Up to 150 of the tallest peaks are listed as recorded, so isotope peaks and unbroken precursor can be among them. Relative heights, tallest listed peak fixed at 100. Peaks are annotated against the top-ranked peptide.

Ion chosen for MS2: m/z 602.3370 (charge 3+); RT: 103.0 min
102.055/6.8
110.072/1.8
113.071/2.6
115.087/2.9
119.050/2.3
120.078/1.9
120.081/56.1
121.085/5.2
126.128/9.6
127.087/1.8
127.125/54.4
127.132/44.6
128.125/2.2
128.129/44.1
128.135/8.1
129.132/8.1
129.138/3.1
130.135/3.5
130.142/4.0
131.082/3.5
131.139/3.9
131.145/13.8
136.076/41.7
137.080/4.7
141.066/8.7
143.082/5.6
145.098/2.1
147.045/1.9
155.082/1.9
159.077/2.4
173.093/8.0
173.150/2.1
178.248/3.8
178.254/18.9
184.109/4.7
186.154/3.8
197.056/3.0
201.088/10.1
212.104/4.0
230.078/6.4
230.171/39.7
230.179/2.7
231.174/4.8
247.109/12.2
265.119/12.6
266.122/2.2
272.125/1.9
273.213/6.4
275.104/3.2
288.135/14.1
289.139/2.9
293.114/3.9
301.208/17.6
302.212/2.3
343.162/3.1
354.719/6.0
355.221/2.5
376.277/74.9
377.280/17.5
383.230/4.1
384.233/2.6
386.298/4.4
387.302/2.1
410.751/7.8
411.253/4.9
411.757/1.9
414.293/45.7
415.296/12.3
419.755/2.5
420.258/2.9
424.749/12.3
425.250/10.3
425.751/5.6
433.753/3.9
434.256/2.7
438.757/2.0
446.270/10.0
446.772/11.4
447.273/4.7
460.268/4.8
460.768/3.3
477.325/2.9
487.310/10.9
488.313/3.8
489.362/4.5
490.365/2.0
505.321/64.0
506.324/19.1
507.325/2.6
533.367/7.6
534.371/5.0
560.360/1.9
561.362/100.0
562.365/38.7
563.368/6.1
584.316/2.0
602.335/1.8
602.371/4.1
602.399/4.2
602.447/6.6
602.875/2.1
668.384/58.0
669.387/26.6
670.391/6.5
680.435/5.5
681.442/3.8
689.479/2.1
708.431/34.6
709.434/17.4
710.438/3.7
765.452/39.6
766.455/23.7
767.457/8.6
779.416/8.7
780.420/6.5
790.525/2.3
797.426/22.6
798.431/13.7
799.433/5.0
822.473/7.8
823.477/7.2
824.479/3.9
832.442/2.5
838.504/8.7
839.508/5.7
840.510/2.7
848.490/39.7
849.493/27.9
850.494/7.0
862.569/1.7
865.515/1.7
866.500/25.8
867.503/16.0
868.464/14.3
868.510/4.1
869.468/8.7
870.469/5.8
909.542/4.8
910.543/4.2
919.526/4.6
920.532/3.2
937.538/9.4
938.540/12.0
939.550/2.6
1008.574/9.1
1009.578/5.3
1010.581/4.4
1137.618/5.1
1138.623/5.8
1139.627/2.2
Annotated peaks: [(376.28, "y1 +K(tmt)"), (505.32, "y2 +E"), (668.38, "y3 +Y"), (797.43, "y4 +E"), (868.46, "y5 +A"), (301.21, "b1 +(tmt)-A"), (414.29, "b2 +L"), (561.36, "b3 +F"), (708.43, "b4 +F"), (765.45, "b5 +G"), (866.50, "b6 +T"), (937.54, "b7 +A"), (1008.57, "b8 +A"), (1137.62, "b9 +E"), (487.31, "y2-H2O"), (779.42, "y4-H2O"), (848.49, "b6-H2O"), (919.53, "b7-H2O"), (273.21, "a1"), (386.30, "a2"), (533.37, "a3"), (680.44, "a4"), (838.50, "a6"), (909.54, "a7"), (602.34, "prec^3"), (115.09, "internal-AA-CO"), (131.08, "internal-GT-CO"), (141.07, "internal-GT-H2O"), (143.08, "internal-AA"), (145.10, "internal-TA-CO"), (155.08, "internal-TA-H2O"), (159.08, "internal-GT"), (173.09, "internal-TA"), (201.09, "internal-AE"), (265.12, "internal-EY-CO"), (272.13, "internal-AAE"), (275.10, "internal-EY-H2O"), (293.11, "internal-EY"), (102.06, "imm. E"), (120.08, "imm. F"), (136.08, "imm. Y"), (230.17, "whole tag"), (126.13, "tag reporter"), (127.13, "tag reporter"), (127.13, "tag reporter"), (128.13, "tag reporter"), (128.13, "tag reporter"), (128.14, "tag reporter"), (129.13, "tag reporter"), (129.14, "tag reporter"), (130.14, "tag reporter"), (130.14, "tag reporter"), (131.14, "tag reporter"), (131.15, "tag reporter"), (121.09, "imm. F iso1"), (137.08, "imm. Y iso1"), (231.17, "whole tag iso1"), (266.12, "internal-EY-CO iso1"), (302.21, "b1 iso1"), (377.28, "y1 iso1"), (387.30, "a2 iso1"), (415.30, "b2 iso1"), (488.31, "y2-H2O iso1"), (506.32, "y2 iso1"), (507.33, "y2 iso2"), (534.37, "a3 iso1"), (562.37, "b3 iso1"), (563.37, "b3 iso2"), (669.39, "y3 iso1"), (670.39, "y3 iso2"), (681.44, "a4 iso1"), (709.43, "b4 iso1"), (710.44, "b4 iso2"), (766.46, "b5 iso1"), (767.46, "b5 iso2"), (780.42, "y4-H2O iso1"), (798.43, "y4 iso1"), (799.43, "y4 iso2"), (839.51, "a6 iso1"), (840.51, "a6 iso2"), (849.49, "b6-H2O iso1"), (850.49, "b6-H2O iso2"), (867.50, "b6 iso1"), (868.51, "b6 iso2"), (869.47, "y5 iso1"), (870.47, "y5 iso2"), (910.54, "a7 iso1"), (920.53, "b7-H2O iso1"), (1009.58, "b8 iso1"), (1010.58, "b8 iso2"), (1138.62, "b9 iso1"), (1139.63, "b9 iso2")]
Proposed sequence: (tmt)-ALFFGTAAEYEK(tmt)
Certainty: almost certain
Mods: a TMT 6/10/11-plex tag on the N-terminus and a TMT 6/10/11-plex tag on K12 | Backbone bonds with an ion: 11 of 11 | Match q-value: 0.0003 | Protein match: 4Fe-4S ferredoxin iron-sulfur binding domain protein (Dhaf_3155, B8G1C5) | Measured neutral mass: 1803.989 Da | Stretches of unproven order: none

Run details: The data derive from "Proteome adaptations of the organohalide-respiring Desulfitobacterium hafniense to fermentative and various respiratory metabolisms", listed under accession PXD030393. The sample under study is from Desulfitobacterium hafniense DCB-2. The sample: strain: DCB-2; material: cells; extract: OFF-Gel peptide fraction; fraction: 03. Protease used: trypsin. Spectra were acquired by HCD fragmentation; the instrument was Orbitrap Fusion Lumos.